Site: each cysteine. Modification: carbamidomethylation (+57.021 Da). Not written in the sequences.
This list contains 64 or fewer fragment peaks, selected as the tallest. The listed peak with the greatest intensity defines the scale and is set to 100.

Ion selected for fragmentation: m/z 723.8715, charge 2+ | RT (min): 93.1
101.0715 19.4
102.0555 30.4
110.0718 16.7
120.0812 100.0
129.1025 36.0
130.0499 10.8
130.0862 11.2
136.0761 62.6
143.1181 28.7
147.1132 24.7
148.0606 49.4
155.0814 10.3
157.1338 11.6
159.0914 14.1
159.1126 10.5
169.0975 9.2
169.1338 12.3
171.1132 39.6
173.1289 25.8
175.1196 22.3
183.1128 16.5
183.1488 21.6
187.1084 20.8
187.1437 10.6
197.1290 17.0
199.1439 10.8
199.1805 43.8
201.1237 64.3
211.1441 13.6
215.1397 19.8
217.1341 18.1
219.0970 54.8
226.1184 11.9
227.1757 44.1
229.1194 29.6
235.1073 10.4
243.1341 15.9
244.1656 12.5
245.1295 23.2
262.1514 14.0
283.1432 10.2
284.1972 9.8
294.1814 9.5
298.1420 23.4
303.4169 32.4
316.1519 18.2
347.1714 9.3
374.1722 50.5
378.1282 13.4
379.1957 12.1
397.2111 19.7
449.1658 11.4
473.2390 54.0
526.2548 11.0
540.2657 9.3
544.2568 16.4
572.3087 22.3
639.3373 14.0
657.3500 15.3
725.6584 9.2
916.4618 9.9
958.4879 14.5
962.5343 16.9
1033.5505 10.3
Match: EVSVEIPFEVVAE
Probability: 99%
Theoretical neutral mass: 1445.7290 Da
Backbone bonds with an ion: 6 of 12
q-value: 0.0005
Neutral mass: 1445.728 Da
Order not fixed by the main ion series: E1-V2, V4-E5, P7-V11
Peak labels:
101.0715 19.4 <?>
102.0555 30.4 <a(1)>
110.0718 16.7 <?>
120.0812 100.0 <immonium F>
129.1025 36.0 <?>
130.0499 10.8 <y(1)-H2O>
130.0862 11.2 <?>
136.0761 62.6 <?>
143.1181 28.7 <?>
147.1132 24.7 <?>
148.0606 49.4 <y(1)>
155.0814 10.3 <?>
157.1338 11.6 <?>
159.0914 14.1 <?>
159.1126 10.5 <?>
169.0975 9.2 <?>
169.1338 12.3 <?>
171.1132 39.6 <?>
173.1289 25.8 <?>
175.1196 22.3 <?>
183.1128 16.5 <?>
183.1488 21.6 <?>
187.1084 20.8 <?>
187.1437 10.6 <?>
197.1290 17.0 <?>
199.1439 10.8 <?>
199.1805 43.8 <?>
201.1237 64.3 <a(2)>
211.1441 13.6 <?>
215.1397 19.8 <?>
217.1341 18.1 <?>
219.0970 54.8 <y(2)>
226.1184 11.9 <?>
227.1757 44.1 <?>
229.1194 29.6 <b(2)>
235.1073 10.4 <?>
243.1341 15.9 <?>
244.1656 12.5 <?>
245.1295 23.2 <?>
262.1514 14.0 <?>
283.1432 10.2 <?>
284.1972 9.8 <?>
294.1814 9.5 <?>
298.1420 23.4 <b(3)-H2O>
303.4169 32.4 <?>
316.1519 18.2 <b(3)>
347.1714 9.3 <?>
374.1722 50.5 <PFE internal>
378.1282 13.4 <?>
379.1957 12.1 <?>
397.2111 19.7 <b(4)-H2O>
449.1658 11.4 <?>
473.2390 54.0 <PFEV internal>
526.2548 11.0 <b(5)-H2O>
540.2657 9.3 <?>
544.2568 16.4 <b(5)>
572.3087 22.3 <PFEVV internal>
639.3373 14.0 <b(6)-H2O>
657.3500 15.3 <b(6)>
725.6584 9.2 <?>
916.4618 9.9 <?>
958.4879 14.5 <?>
962.5343 16.9 <?>
1033.5505 10.3 <?>

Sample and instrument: Cleavage enzyme: trypsin. The spectra were recorded with HCD fragmentation.